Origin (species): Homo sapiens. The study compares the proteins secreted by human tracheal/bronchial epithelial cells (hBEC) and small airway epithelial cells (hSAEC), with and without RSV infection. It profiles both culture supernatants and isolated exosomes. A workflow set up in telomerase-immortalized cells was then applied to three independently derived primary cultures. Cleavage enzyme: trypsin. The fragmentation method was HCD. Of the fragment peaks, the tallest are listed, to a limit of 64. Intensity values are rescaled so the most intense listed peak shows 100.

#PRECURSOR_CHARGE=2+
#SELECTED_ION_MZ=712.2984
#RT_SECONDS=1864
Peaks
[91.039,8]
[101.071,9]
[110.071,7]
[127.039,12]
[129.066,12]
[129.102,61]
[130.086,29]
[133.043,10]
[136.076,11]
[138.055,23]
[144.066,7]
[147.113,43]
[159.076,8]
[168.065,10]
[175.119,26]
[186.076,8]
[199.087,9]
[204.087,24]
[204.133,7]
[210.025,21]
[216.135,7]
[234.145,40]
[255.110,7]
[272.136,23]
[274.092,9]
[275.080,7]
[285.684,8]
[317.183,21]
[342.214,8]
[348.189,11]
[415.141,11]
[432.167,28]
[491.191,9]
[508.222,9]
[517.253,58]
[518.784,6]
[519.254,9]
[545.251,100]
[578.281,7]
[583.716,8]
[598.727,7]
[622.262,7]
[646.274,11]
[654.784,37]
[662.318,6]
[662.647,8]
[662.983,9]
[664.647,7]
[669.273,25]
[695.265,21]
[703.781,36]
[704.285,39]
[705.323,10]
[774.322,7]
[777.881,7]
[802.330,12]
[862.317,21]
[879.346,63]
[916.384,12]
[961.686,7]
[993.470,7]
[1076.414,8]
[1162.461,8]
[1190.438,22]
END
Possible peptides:
- DRC(+57.02)LPC(+57.02)NC(+57.02)NSK, very high, 99%
PTMs: carbamidomethylation on C3, carbamidomethylation on C6 and carbamidomethylation on C8 | Chemical formula: C53H90N20O20S3 | Intensity explained: 62% | Bond coverage: 9 of 10 | Source protein: Laminin subunit gamma-2 (LAMC2, Q13753) | Species: Homo sapiens | Order taken from the database: P5-C6
Peak assignments: 129.102 -> y1-H2O | 130.086 -> y1-NH3 | 133.043 -> immonium C(cam) | 147.113 -> y1 | 216.135 -> y2-H2O | 234.145 -> y2 | 255.110 -> b2-NH3 | 272.136 -> b2 | 275.080 -> int(C(+57.02)N) | 348.189 -> y3 | 415.141 -> b3-NH3 | 432.167 -> b3 | 491.191 -> y4-NH3 | 508.222 -> y4 | 517.253 -> a4 | 545.251 -> b4 | 622.262 -> y5 | 646.274 -> y10-NH3²⁺ | 654.784 -> y10²⁺ | 703.781 -> p-NH3²⁺ | 704.285 -> p-NH3²⁺ M+1 | 802.330 -> b6 | 862.317 -> y7-NH3 | 879.346 -> y7 | 916.384 -> b7 | 1076.414 -> b8